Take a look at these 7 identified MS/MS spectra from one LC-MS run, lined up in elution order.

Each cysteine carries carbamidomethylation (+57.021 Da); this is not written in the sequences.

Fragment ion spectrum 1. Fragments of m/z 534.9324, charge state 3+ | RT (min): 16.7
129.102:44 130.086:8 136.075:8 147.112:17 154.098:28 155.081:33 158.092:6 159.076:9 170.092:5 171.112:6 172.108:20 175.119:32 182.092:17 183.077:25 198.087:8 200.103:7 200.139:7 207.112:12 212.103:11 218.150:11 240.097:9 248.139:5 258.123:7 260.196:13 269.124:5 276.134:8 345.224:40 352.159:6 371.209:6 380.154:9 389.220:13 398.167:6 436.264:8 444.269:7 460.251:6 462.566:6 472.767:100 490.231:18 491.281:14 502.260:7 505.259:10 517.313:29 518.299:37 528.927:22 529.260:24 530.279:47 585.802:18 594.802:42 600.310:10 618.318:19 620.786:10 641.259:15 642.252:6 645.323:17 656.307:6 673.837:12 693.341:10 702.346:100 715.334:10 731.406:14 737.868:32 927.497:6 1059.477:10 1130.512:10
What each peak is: {"y_1": 175.12, "y_3": 345.22, "y_4": 460.25, "y_6": 618.32, "y_7": 731.41, "y_9²⁺": 472.77, "y_10²⁺": 530.28, "y_11²⁺": 594.80, "y_12²⁺": 645.32, "y_13²⁺": 673.84, "y_14²⁺": 702.35, "y_15²⁺": 737.87, "b_2": 200.10, "y_1-NH3": 158.09, "y_6-H2O": 600.31, "y_9-NH3": 927.50, "y_11-H2O²⁺": 585.80, "y_14-H2O²⁺": 693.34, "b_2-H2O": 182.09, "b_2-NH3": 183.08, "b_3-NH3": 240.10, "b_5-NH3": 398.17, "b_13-H2O²⁺": 620.79, "a_2": 172.11, "parent-H2O³⁺": 528.93, "parent-NH3³⁺": 529.26, "int(GT)": 159.08, "int(LG)": 171.11}
Assignment: QAGGTEDGRLGTDAVR
Match confidence: 99%
Competing matches: none
Intensity explained: 59% | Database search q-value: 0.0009 | Source protein: phosphoenolpyruvate--glycerone phosphotransferase (HMP0721_1338, E6MH53)

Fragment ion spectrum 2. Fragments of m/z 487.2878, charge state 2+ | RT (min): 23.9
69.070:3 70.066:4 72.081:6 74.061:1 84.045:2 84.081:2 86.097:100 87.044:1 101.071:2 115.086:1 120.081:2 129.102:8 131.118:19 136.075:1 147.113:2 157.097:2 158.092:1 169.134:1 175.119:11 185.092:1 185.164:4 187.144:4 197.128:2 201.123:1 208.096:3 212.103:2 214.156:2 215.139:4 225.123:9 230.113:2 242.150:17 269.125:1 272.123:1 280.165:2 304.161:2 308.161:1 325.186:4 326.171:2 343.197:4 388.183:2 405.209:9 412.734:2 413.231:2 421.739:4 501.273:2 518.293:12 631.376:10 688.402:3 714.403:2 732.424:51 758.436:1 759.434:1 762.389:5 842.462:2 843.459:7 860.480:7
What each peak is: {"y_1": 175.12, "y_2": 304.16, "y_3": 405.21, "y_4": 518.29, "y_5": 631.38, "y_6": 732.42, "y_7": 860.48, "b_2": 242.15, "b_3": 343.20, "y_1-NH3": 158.09, "y_3-NH3": 388.18, "y_7-NH3": 843.46, "y_7-H2O²⁺": 421.74, "b_2-NH3": 225.12, "b_3-H2O": 325.19, "b_3-NH3": 326.17, "a_2": 214.16, "int(TI-CO)": 187.14, "int(TI-H2O)": 197.13, "int(QT-H2O)": 212.10, "int(TI)": 215.14, "int(QT)": 230.11, "imm. T": 74.06, "imm. E-H2O": 84.05, "imm. L/I": 86.10, "imm. Q": 101.07}
Assignment: IQTILTER
Match confidence: 99%
Competing matches: none
Intensity explained: 76% | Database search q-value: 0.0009 | Source protein: Large ribosomal subunit protein uL29 (rpmC, E6MHL8)

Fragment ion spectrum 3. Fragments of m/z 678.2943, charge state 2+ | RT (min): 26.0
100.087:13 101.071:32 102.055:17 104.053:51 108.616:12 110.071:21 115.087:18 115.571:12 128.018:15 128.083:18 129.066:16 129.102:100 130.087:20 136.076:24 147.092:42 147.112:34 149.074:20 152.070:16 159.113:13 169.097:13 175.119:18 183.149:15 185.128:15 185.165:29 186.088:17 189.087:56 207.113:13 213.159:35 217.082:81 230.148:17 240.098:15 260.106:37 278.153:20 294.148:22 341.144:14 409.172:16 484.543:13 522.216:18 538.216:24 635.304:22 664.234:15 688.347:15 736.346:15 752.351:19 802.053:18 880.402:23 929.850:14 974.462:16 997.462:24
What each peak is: {"y_1": 147.11, "y_2": 294.15, "y_3": 409.17, "y_4": 538.22, "y_6": 752.35, "y_7": 880.40, "b_2": 217.08, "y_1-H2O": 129.10, "y_1-NH3": 130.09, "y_2-CH4SO": 230.15, "y_6-CH4SO": 688.35, "a_2": 189.09, "imm. Q": 101.07, "imm. E": 102.06, "imm. M": 104.05}
Assignment: SEMQQTIEDM[Oxidation]K
Match confidence: 95%
Competing matches: none
Intensity explained: 45% | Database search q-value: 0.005 | Source protein: Uncharacterized protein (HMP0721_1535, E6MHQ0)

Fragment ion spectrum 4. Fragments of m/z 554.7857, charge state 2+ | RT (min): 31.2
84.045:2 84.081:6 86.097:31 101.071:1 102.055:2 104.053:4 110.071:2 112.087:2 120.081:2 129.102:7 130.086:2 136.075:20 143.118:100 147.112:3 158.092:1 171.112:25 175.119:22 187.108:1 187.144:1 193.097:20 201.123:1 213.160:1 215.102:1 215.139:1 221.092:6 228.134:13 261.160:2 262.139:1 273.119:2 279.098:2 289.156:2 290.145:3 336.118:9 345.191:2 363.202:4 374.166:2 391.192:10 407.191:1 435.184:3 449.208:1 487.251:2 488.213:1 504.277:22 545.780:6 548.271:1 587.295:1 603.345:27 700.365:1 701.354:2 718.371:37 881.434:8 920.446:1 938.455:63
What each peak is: {"y_1": 175.12, "y_2": 290.15, "y_4": 504.28, "y_5": 603.35, "y_7": 881.43, "y_8": 938.46, "b_2": 171.11, "b_3": 228.13, "b_4": 391.19, "b_7": 718.37, "y_1-NH3": 158.09, "y_2-NH3": 273.12, "y_3-NH3": 374.17, "y_4-NH3": 487.25, "y_8-H2O": 920.45, "b_5-H2O": 488.21, "b_7-H2O": 700.37, "a_2": 143.12, "a_4": 363.20, "parent-H2O²⁺": 545.78, "int(DV-CO)": 187.11, "int(LT-CO)": 187.14, "int(GY-CO)": 193.10, "int(VL)": 213.16, "int(DV)": 215.10, "int(LT)": 215.14, "int(GY)": 221.09, "int(YD)": 279.10, "int(GYD)": 336.12, "int(GYDV)": 435.18, "imm. L/I": 86.10, "imm. R-NH3": 112.09, "imm. Y": 136.08}
Assignment: GIGYDVLTDR
Match confidence: 99%
Competing matches: none
Intensity explained: 91% | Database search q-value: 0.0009 | Source protein: Chaperonin GroEL (groL, E6MF26)

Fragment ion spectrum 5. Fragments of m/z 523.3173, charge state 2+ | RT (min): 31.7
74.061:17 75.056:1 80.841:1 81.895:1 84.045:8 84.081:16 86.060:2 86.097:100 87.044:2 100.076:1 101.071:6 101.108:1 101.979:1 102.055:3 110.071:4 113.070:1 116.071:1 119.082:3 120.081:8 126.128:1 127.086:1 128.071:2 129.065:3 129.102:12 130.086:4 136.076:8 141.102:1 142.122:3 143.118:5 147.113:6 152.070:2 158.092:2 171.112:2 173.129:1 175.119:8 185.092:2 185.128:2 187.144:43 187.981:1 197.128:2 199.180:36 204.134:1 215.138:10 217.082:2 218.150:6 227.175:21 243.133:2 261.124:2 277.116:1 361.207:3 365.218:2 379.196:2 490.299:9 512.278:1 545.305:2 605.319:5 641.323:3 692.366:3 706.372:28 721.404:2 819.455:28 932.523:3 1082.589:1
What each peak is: {"y_1": 175.12, "y_4": 490.30, "y_5": 605.32, "y_6": 706.37, "y_7": 819.46, "b_2": 227.18, "y_1-NH3": 158.09, "a_2": 199.18, "int(IT-CO)": 187.14, "int(IT-H2O)": 197.13, "int(IT)": 215.14, "int(TD)": 217.08, "imm. T": 74.06, "imm. L/I": 86.10}
Assignment: LLITDTTLR
Match confidence: 99%
Competing matches: none
Intensity explained: 67% | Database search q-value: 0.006 | Source protein: Pyruvate carboxylase (pyc, E6ME66)

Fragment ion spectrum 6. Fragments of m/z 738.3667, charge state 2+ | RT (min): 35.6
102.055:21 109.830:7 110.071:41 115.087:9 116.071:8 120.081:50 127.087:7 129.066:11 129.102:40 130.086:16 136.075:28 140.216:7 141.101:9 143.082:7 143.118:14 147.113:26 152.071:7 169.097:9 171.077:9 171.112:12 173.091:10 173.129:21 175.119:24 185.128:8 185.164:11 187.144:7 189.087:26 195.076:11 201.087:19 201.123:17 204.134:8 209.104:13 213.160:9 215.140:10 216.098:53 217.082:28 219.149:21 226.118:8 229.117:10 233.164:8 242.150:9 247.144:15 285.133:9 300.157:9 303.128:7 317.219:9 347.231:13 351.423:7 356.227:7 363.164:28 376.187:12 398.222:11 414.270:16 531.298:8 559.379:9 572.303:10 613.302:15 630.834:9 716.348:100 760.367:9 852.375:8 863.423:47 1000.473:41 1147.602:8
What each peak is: {"y_1": 175.12, "y_7": 716.35, "y_8": 863.42, "y_9": 1000.47, "b_2": 216.10, "b_3": 363.16, "b_5": 613.30, "b_6": 760.37, "imm. H": 110.07, "imm. F": 120.08}
Assignment: TNFLHFPGGCGIR
Match confidence: 99%
Competing matches: none
Intensity explained: 38% | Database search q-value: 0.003 | Source protein: Biotin carboxylase (accC, E6MHW6)

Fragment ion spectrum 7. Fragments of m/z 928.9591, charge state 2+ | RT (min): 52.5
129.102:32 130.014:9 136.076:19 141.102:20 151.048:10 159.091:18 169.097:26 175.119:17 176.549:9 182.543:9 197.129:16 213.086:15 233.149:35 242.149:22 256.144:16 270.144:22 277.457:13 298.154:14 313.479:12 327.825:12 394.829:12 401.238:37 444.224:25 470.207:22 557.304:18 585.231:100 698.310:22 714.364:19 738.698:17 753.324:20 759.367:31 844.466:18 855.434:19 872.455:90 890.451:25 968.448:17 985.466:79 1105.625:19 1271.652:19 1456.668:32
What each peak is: {"y_2": 233.15, "y_4": 401.24, "y_9": 985.47, "b_3": 444.22, "b_4": 557.30, "b_6": 759.37, "b_7": 872.46, "b_12": 1456.67, "b_2-NH3": 298.15, "b_7-NH3": 855.43, "int(PA-CO)": 141.10, "int(PA)": 169.10, "int(DP)": 213.09, "int(PAT)": 270.14, "int(PWADD)": 585.23, "imm. W": 159.09}
Assignment: WKEISDIPWADDPATI
Match confidence: 90%
Competing matches: none
Intensity explained: 59% | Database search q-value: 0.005 | Source protein: Dehydratase large subunit (HMP0721_1963, E6MIX8)

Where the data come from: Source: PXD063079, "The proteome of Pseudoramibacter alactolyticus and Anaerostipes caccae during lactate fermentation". Organisms in this study: Anaerostipes caccae and Pseudoramibacter alactolyticus. Sample details: material: cells; time: mid-exponential phase. Protein digestion was performed with trypsin. Which instrument and fragmentation? Q Exactive and HCD.